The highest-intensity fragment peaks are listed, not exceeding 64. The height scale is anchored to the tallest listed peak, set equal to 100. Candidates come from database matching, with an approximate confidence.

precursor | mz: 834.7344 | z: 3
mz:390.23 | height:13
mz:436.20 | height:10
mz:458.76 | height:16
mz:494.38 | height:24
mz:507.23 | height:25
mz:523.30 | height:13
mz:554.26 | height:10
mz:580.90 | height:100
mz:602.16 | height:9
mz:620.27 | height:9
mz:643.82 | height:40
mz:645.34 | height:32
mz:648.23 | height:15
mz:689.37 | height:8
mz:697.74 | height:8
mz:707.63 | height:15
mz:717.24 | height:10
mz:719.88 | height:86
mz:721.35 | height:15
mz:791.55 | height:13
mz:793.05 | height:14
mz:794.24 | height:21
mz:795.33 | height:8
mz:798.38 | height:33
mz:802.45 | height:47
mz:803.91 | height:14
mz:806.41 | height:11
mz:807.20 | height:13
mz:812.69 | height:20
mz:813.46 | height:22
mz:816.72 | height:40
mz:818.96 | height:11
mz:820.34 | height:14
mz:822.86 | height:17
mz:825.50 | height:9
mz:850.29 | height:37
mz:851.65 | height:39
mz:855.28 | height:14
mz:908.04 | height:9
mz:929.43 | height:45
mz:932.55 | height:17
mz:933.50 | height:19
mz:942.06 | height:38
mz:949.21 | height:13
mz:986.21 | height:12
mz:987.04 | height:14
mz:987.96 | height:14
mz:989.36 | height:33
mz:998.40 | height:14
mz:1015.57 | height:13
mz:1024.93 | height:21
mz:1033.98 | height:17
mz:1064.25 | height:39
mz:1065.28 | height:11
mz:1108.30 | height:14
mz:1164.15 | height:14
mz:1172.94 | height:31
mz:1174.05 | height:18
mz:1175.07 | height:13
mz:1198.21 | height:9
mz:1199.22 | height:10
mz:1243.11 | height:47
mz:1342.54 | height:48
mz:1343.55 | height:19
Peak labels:
507.23 → y5
620.27 → y6
1342.54 → y13
851.65 → y16^2
929.43 → y17^2
987.04 → y18^2
1015.57 → y19^2
645.34 → b5
458.76 → b7^2
523.30 → b8^2
580.90 → b9^2
697.74 → b11^2
798.38 → b13^2
855.28 → b14^2
942.06 → b16^2
998.40 → b17^2
794.24 → y8 or y15^2
1108.30 → y21^2 or y11
1343.55 → y13 isotope
Peptide candidates:
- [TMT6plex]-GVSGDRDEN[Deamidated]SFSLNSSISSSAR [very high]
Chemical formula: C98[13C]4H165N30[15N]O42
Calculated mass: 2501.1833 Da
Precursor error: -0.8 ppm
Intensity explained: 37%
Bonds covered: 12 of 21
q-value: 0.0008
Protein match: Microtubule-associated protein 2 (MAP2, P11137)
Location: 1553-1574
Protein's organism: Homo sapiens
Residues whose order the peaks leave open: G1-S3, S10-F11, S12-L13, S18-R22

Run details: Species of origin: Homo sapiens. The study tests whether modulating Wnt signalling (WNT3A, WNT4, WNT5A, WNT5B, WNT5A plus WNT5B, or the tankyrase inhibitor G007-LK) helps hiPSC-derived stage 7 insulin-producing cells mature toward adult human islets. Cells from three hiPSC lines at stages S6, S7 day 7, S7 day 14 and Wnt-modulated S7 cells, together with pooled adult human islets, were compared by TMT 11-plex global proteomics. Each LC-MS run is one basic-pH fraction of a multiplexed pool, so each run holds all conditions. The proteins were cleaved with trypsin. Instrument: Orbitrap Fusion; fragmentation: CID. The fragment scans are low resolution (about ±0.5 m/z).